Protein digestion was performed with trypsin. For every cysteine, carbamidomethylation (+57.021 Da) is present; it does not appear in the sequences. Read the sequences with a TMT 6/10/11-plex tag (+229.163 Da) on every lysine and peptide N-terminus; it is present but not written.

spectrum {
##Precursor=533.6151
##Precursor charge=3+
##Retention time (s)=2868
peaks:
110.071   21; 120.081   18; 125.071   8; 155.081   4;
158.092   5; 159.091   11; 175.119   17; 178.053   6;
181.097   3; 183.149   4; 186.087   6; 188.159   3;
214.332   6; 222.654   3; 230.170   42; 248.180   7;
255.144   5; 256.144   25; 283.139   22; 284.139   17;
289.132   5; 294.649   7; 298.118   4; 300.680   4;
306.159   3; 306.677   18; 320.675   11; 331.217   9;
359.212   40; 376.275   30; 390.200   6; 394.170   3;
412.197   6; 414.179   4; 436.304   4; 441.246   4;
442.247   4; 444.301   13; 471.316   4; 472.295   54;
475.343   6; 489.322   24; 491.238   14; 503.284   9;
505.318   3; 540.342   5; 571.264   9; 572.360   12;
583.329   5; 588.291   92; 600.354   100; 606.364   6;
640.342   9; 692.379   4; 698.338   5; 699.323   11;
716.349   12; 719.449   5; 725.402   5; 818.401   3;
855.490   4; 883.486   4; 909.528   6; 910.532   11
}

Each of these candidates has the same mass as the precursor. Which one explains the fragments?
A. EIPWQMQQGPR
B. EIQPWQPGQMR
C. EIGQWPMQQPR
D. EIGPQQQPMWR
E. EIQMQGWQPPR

Best fit: B
Series b and y, matched ions: 5 for A, 10 for B, 3 for C, 3 for D and 4 for E.

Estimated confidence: very high, 99%
Fragment ions:
  175.119 y1 +R
  306.159 y2 +M
  491.238 y4 +GQ
  588.291 y5 +P
  294.649 y5++
  716.349 y6 +Q
  359.212 b1 +E
  472.295 b2 +I
  600.354 b3 +Q
  883.486 b5 +PW
  158.092 y1-NH3
  289.132 y2-NH3
  571.264 y5-NH3
  699.323 y6-NH3
  583.329 b3-NH3
  331.217 a1
  444.301 a2
  572.360 a3
  855.490 a5
  155.081 int(PG)
  186.087 int(GQ)
  256.144 int(PW-CO)
  283.139 int(QPG)
  284.139 int(PW)
  412.197 int(QPW)
  414.179 int(PGQM)
  159.091 immonium W
  230.170 whole tag